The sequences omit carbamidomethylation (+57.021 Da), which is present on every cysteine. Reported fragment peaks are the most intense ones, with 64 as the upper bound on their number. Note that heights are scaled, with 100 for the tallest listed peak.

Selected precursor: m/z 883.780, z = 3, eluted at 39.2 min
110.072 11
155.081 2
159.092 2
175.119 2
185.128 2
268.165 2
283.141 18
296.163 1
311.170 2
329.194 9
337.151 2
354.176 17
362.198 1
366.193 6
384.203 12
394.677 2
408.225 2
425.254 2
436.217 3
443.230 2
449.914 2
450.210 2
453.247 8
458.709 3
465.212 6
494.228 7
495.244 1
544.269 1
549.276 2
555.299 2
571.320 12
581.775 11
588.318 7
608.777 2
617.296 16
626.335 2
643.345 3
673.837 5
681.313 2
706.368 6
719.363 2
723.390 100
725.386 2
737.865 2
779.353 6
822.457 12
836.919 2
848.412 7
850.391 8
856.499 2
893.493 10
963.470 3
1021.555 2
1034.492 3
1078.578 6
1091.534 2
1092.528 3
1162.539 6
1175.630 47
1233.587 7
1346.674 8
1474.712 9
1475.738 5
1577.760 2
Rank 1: VFHPTHEWQALQPGQAVPAGSHVR
Probability correct: 90%
Other candidates: -
Modifications: none
Formula: C120H177N37O32
Calculated monoisotopic mass: 2648.3360 Da
Explained intensity: 82%
Cleavages seen: 16 of 23
Source protein: Nucleotide exchange factor SIL1 (SIL1, Q9H173)
Protein positions: 69-92
Taxon: Homo sapiens
Measured neutral mass: 2648.318 Da
Order not fixed by the main ion series: V1-H3, P4-H6, G20-V23
Annotation: 110.07 = imm. H | 155.08 = internal-PG | 159.09 = imm. W | 175.12 = y1 | 185.13 = internal-AL | 268.17 = internal-AVP | 283.14 = internal-QPG | 354.18 = internal-PGQA | 362.20 = y7^2 | 366.19 = b3-H2O | 384.20 = b3 | 450.21 = internal-PAGSH | 453.25 = internal-PGQAV | 465.21 = internal-PTHE | 549.28 = internal-PAGSHV | 555.30 = y5 | 581.78 = b9^2 | 588.32 = y12^2 | 608.78 = b10-NH3^2 | 617.30 = b10^2 | 626.34 = y6 | 643.35 = y13-H2O^2 | 673.84 = b11^2 | 706.37 = y7-NH3 | 719.36 = b6 | 723.39 = y7 | 737.87 = b12^2 | 779.35 = internal-PTHEWQ | 822.46 = y8 | 848.41 = b7 | 893.49 = y9 | 1021.56 = y10 | 1034.49 = b8 | 1078.58 = y11 | 1162.54 = b9 | 1175.63 = y12 | 1233.59 = b10 | 1346.67 = b11 | 1474.71 = b12

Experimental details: Organism: Homo sapiens. For these spectra the fragmentation method was HCD.